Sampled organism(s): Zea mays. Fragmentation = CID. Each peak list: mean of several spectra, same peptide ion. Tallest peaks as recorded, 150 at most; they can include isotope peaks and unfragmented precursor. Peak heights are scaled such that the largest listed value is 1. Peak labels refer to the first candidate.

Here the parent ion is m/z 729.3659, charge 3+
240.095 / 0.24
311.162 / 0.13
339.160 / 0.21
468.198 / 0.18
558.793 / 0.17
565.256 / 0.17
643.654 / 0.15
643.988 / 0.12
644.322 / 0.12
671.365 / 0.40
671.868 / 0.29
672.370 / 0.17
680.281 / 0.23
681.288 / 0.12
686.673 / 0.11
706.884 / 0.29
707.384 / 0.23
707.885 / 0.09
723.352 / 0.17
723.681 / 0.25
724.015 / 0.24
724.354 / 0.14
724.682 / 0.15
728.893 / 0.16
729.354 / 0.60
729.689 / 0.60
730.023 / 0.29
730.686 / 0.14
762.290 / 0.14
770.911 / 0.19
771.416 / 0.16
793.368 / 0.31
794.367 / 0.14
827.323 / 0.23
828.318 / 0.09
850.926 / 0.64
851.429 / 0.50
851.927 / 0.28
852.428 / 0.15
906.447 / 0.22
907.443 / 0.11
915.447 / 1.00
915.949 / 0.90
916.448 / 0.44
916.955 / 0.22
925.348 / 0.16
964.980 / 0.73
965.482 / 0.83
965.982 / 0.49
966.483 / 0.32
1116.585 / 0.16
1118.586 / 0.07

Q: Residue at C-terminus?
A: Lysine [K].

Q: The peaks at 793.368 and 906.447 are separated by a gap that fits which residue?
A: The gap is 113.079, which matches leucine or isoleucine (L/I), residue mass 113.084.

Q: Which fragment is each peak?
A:
y5 565.256
y6 +D 680.281
y7 +L 793.368
y8 +L 906.447
y10 +PI 1116.585
y10++ 558.793
y12++ +PK 671.365
y13++ +A 706.884
y14++ +Q 770.911
y15++ +C(cam) 850.926
y16++ +E 915.447
y17++ +V 964.980
y17+++ 643.654
b2-H2O 240.095
b3-H2O 339.160
b4-H2O 468.198
b7-H2O 827.323
precursor-H2O+++ 723.352
precursor-NH3+++ 723.681
precursor+++ 729.354
y17+++ 13C 643.988
y17+++ 13C2 644.322
y12++ 13C 671.868
y12++ 13C2 672.370
y6 13C 681.288
y13++ 13C 707.384
y13++ 13C2 707.885
precursor-NH3+++ 13C 724.015
precursor-NH3+++ 13C2 724.354
precursor-NH3+++ 13C3 724.682
precursor+++ 13C 729.689
precursor+++ 13C2 730.023
y14++ 13C 771.416
y7 13C 794.367
b7-H2O 13C 828.318
y15++ 13C 851.429
y15++ 13C2 851.927
y15++ 13C3 852.428
y8 13C 907.443
y16++ 13C 915.949
y16++ 13C2 916.448
y16++ 13C3 916.955
y17++ 13C 965.482
y17++ 13C2 965.982
y17++ 13C3 966.483

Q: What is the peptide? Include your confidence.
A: EQVEC(cam)QAPKPILLDTGEMK [very high, 99%]